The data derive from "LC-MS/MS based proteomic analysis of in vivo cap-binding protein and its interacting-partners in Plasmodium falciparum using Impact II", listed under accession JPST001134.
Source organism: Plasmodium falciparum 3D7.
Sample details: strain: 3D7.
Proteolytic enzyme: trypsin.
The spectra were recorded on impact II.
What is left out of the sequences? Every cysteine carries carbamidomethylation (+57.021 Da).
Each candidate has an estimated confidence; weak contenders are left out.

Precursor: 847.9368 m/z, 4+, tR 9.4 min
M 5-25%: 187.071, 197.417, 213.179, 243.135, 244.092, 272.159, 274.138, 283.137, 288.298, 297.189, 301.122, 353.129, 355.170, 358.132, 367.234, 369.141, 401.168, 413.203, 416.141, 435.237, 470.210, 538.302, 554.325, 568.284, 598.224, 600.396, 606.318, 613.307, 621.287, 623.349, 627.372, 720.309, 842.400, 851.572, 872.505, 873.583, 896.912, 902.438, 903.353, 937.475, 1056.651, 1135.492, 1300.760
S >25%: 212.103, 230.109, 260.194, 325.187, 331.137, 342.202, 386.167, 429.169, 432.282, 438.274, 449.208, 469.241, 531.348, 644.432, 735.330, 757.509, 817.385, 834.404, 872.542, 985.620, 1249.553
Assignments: EGG internal 244.09, y2 260.19, VTA internal 272.16, PNI internal 325.19, LDL internal 342.20, NVGD internal 386.17, VGDE internal 401.17, NANE internal 429.17, y4 432.28, b4 449.21, y5 531.35, b6 621.29, PNILNA internal 623.35, y6 644.43, b7 735.33, y7 757.51, b8-NH3 817.39, b8 834.40, y8 872.54, y9 985.62, y10 1056.65, b11 1135.49, b13 1249.55
Putative peptide: YGIDATNVGDEGGFAPNILNANEALDLLVTAIK
Confidence: probable
Next best: none
Chemical formula: C150H238N38O51
Monoisotopic mass: 3387.7198 Da
Precursor error: -0.5 ppm
Share of listed intensity explained: 49%
Backbone bonds with an ion: 14 of 32
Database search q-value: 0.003